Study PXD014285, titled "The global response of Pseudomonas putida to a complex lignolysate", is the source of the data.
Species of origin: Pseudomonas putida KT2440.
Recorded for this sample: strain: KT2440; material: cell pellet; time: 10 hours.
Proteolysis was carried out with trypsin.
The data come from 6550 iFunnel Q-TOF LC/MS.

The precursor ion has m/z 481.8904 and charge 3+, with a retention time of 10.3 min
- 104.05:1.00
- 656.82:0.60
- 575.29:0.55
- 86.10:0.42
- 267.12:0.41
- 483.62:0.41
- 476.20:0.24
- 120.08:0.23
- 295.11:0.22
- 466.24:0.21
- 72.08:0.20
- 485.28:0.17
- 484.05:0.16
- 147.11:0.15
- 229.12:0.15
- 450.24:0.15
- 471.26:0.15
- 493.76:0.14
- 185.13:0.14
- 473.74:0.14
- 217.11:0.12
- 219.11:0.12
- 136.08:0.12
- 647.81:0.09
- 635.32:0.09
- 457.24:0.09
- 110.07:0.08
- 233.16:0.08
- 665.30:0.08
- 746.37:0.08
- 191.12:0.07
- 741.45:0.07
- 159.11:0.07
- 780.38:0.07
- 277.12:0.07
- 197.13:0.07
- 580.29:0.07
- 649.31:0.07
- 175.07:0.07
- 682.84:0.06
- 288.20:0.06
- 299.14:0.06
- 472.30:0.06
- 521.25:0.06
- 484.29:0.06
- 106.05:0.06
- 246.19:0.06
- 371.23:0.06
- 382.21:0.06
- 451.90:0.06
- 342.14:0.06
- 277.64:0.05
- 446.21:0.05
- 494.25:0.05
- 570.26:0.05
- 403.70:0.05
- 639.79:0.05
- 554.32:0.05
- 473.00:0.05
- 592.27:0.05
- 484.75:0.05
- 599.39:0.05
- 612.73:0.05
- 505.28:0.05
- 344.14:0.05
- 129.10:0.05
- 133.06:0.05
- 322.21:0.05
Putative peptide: MYYSHSGFPGGIK
ID confidence: very high, 99%
Mods: none
Calculated monoisotopic mass: 1442.6653 Da
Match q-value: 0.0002
Species: Pseudomonas putida
Neutral mass: 1442.649 Da
Residues the ladder does not order: H5-G10, G11-I12
Assignments: 104.05 (imm M); 656.82 (y12++); 575.29 (y11++); 86.10 (imm L/I); 267.12 (a2); 120.08 (imm F); 295.11 (b2); 147.11 (y1); 450.24 (y9++); 493.76 (y10++); 136.08 (imm Y); 647.81 (y12-H2O++); 110.07 (imm H); 159.11 (y3++); 484.75 (y10-H2O++)